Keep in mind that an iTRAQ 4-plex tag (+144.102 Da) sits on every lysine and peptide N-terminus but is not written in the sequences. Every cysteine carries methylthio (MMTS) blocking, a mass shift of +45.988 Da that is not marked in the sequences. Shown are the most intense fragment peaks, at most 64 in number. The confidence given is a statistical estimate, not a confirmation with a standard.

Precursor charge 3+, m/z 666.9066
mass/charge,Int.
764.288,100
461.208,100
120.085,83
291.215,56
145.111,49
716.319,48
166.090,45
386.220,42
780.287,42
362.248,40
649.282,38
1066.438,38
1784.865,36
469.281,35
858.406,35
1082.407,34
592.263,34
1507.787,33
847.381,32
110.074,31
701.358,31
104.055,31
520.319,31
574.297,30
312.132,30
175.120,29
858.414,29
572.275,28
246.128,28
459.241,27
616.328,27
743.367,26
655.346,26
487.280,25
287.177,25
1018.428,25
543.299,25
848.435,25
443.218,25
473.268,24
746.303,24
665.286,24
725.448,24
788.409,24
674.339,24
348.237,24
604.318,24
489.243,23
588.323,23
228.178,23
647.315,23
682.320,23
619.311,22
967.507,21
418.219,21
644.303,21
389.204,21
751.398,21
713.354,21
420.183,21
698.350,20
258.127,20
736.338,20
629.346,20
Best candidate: SGGDMGDM[Oxidation]GGGMGGMGGM[Oxidation]GGF - 0.30; or SGGDMGDM[Oxidation]GGGM[Oxidation]GGMGGMGGF - 0.25; or SGGDMGDM[Oxidation]GGGMGGM[Oxidation]GGMGGF - 0.25
Same sequence; the site is what is uncertain.
Neutral mass: 1997.698 Da
Peaks accounted for, taking the likeliest candidate: 166.090 [y1], 461.208 [b4], 592.263 [b5], 649.282 [b6], 764.288 [b7], 1082.407 [b11], 746.303 [b7-H2O], 104.055 [imm. M], 145.111 [cleaved tag]

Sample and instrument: The sample was sourced from Acidithiobacillus ferrooxidans ATCC 53993. The sample: strain: ATCC 53993; material: cells; itraq mix: control (114), adapted to 100 mM CdSO4 (115), 60 min shock in 75 mM CdSO4 (116). Digestion was done with trypsin. Data acquired on TripleTOF 5600.